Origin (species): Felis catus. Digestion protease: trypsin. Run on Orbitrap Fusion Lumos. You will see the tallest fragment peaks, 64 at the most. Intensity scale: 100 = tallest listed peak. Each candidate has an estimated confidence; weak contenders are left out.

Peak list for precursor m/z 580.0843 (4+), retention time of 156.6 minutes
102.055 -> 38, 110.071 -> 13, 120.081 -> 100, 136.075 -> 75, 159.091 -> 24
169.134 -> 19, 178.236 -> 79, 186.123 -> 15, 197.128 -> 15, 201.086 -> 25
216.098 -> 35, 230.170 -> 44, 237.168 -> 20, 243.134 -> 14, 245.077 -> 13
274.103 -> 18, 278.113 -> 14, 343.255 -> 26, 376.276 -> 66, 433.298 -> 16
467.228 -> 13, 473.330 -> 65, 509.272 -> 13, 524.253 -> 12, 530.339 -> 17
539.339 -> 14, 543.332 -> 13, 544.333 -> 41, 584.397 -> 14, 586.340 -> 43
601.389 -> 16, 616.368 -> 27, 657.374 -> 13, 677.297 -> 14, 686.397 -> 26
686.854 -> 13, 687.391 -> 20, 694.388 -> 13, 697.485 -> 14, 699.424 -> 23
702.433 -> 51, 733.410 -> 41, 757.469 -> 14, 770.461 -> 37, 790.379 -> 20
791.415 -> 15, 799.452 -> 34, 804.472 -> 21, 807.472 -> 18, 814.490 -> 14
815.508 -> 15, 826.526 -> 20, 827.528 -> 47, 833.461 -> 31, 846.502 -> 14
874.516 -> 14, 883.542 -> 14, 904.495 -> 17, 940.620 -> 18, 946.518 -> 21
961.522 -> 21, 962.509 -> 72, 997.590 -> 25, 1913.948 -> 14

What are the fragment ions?
immonium F (120.081); tag ion (230.170); y2^2 (237.168); y1 (376.276); y2 (473.330); b3 (586.340); y4 (601.389); y5 (702.433); b4 (733.410); b5 (846.502); b6 (961.522)

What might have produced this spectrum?
1. (+229.16)-QLDFLDLSNNLLTGAPK(+229.16), 98%

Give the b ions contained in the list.
b3, b4, b5 and b6.